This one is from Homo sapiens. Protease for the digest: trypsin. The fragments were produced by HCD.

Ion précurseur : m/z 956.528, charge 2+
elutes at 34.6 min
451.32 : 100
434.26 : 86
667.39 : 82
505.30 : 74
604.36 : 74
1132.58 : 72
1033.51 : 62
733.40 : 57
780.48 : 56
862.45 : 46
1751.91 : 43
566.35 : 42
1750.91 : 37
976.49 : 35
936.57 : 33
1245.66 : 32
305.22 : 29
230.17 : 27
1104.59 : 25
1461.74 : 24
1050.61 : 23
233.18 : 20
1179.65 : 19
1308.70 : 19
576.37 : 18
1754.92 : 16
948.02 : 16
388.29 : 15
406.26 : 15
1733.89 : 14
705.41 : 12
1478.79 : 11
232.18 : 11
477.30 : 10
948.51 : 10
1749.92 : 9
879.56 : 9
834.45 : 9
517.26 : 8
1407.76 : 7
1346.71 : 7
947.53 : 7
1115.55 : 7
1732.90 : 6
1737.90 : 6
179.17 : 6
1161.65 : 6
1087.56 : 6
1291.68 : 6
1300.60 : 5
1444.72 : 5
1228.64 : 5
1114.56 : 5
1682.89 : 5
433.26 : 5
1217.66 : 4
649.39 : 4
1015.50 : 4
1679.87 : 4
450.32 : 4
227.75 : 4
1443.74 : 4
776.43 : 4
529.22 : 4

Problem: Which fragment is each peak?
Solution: y1 451.32, b1 434.26, y3 667.39, b2 505.30, b3 604.36, b8 1132.58, b7 1033.51, b4 733.40, y4 780.48, b5 862.45, y2 566.35, b6 976.49, y6 936.57, b9 1245.66, whole tag 305.22, a8 1104.59, b11 1461.74, y7 1050.61, y8 1179.65, y9 1308.70, a3 576.37, parent-NH3++ 948.02, a1 406.26, a4 705.41, y11 1478.79, a2 477.30, a5 834.45, y10 1407.76, b10 1346.71, parent-H2O++ 947.53, b8-NH3 1115.55, y8-H2O 1161.65, y9-NH3 1291.68, b11-NH3 1444.72, b9-NH3 1228.64, b8-H2O 1114.56, a9 1217.66, y3-H2O 649.39, b7-H2O 1015.50, b11-H2O 1443.74

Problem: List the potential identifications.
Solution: (+304.21)-EAVEENGVITDK(+304.21)
Certainty: secure
Lower-ranked matches: none found

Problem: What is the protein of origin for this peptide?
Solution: Lymphokine-activated killer T-cell-originated protein kinase (PBK, Q96KB5), residues 216 to 227.